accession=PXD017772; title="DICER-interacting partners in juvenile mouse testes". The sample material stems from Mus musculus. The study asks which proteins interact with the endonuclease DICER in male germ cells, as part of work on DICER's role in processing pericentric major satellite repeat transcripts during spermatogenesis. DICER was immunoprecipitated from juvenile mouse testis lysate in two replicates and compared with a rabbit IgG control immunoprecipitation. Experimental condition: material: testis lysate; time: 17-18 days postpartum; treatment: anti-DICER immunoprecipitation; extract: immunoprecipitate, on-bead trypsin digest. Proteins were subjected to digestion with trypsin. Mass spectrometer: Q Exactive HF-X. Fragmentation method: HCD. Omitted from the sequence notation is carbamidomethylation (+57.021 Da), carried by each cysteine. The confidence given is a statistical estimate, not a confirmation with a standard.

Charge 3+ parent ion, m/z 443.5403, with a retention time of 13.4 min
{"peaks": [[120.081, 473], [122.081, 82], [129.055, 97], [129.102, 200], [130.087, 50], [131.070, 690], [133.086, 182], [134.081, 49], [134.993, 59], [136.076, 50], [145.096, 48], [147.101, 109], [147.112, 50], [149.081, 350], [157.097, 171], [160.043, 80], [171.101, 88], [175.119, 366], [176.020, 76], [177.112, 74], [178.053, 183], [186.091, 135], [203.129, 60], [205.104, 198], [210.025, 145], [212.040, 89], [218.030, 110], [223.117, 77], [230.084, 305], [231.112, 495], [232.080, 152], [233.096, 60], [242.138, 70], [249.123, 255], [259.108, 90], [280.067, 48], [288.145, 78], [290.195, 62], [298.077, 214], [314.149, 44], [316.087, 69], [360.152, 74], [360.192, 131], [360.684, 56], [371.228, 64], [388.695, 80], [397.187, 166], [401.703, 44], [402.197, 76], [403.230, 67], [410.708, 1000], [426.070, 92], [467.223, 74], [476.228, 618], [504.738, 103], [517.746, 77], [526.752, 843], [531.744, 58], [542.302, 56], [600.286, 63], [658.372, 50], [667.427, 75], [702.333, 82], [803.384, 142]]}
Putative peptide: EFTMTCRVER, 99%
Formula: C54H89N17O18S2
Precursor mass error: -1.7 ppm
Cleavages seen: 6 of 9
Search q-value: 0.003
Peak assignments: immonium F (120.081) | y1 (175.119) | internal TM (233.096) | a2 (249.123) | b2-H2O (259.108) | b3-H2O (360.152) | y6-H2O²⁺ (401.703) | y6-NH3²⁺ (402.197) | y3 (403.230) | y6²⁺ (410.708) | y7-H2O²⁺ (467.223) | y7²⁺ (476.228) | y8-H2O²⁺ (517.746) | y8²⁺ (526.752) | y4-NH3 (542.302) | y9²⁺ (600.286) | y5-NH3 (702.333) | y6-NH3 (803.384)